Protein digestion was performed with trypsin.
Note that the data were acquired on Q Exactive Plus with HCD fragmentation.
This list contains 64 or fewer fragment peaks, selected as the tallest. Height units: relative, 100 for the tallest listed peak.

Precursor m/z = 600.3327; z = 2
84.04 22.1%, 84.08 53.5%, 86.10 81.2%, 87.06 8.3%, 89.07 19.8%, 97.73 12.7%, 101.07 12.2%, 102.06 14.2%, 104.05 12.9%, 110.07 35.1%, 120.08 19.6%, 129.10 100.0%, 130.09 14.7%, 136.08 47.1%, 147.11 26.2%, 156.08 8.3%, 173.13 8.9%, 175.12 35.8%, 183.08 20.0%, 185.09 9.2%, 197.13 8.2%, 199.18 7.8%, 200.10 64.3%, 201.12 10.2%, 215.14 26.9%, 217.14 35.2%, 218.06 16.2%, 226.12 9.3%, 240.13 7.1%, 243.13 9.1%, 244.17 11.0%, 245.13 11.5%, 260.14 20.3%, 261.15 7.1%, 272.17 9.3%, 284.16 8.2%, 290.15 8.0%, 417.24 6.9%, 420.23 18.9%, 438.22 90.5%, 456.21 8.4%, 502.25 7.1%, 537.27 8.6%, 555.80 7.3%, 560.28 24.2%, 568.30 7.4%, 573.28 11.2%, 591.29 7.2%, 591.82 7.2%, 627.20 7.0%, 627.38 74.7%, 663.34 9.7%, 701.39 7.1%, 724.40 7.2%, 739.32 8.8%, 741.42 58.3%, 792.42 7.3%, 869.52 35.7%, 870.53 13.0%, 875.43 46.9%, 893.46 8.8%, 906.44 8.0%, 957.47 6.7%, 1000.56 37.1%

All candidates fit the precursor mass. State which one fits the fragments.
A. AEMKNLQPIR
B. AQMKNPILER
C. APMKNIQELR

Option B. The matched b and y ions number 1 for A, 8 for B and 2 for C.

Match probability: 99%
Identified fragments: [(86.10, "Imm-L/I"), (627.38, "y5"), (200.10, "b2"), (741.42, "y6"), (84.08, "Imm-K-NH3"), (1000.56, "y8"), (175.12, "y1"), (869.52, "y7"), (84.04, "Imm-E-H2O"), (183.08, "b2-NH3"), (102.06, "Imm-E"), (104.05, "Imm-M"), (101.07, "Imm-Q"), (573.28, "b5"), (87.06, "Imm-N"), (555.80, "y9-H2O 2+"), (724.40, "y6-NH3"), (591.82, "prec-NH3 2+"), (417.24, "y3")]